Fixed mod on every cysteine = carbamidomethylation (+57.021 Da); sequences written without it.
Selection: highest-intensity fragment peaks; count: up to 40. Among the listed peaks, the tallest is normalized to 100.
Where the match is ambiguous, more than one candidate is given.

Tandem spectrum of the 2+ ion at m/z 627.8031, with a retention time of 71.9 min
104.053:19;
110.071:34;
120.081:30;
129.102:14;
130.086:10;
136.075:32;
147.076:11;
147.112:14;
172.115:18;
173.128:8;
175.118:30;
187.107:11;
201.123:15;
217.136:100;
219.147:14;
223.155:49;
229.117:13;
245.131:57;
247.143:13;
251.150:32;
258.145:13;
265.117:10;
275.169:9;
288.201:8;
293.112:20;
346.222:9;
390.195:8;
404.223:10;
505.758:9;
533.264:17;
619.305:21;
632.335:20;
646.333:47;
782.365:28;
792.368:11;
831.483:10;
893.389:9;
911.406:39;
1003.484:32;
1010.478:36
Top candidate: MLVEYTQN(+0.98)QK
Match confidence: 0.90
Chemical formula: C54H87N13O19S; Calculated mass: 1253.5962 Da; Error: -3.6 ppm; Matched intensity: 52%; Measured neutral mass: 1253.592 Da
Peaks accounted for:
m/z 104.053: imm M
m/z 129.102: y1-H2O+
m/z 130.086: y1-NH3+
m/z 136.075: imm Y
m/z 147.112: y1+
m/z 201.123: int VE-CO
m/z 217.136: a2+
m/z 229.117: int VE
m/z 245.131: b2+
m/z 258.145: y2-NH3+
m/z 265.117: int YT
m/z 275.169: y2+
m/z 293.112: int EY
m/z 390.195: y3+
m/z 619.305: y5+
m/z 782.365: y6+
m/z 893.389: y7-H2O+
m/z 911.406: y7+
m/z 1010.478: y8+

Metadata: Organism: Homo sapiens. Sample details: material: colorectal tissue, microdissected cells (FFPE); clinical group: cancer. The proteins had been digested by trypsin. The spectra were recorded with HCD fragmentation.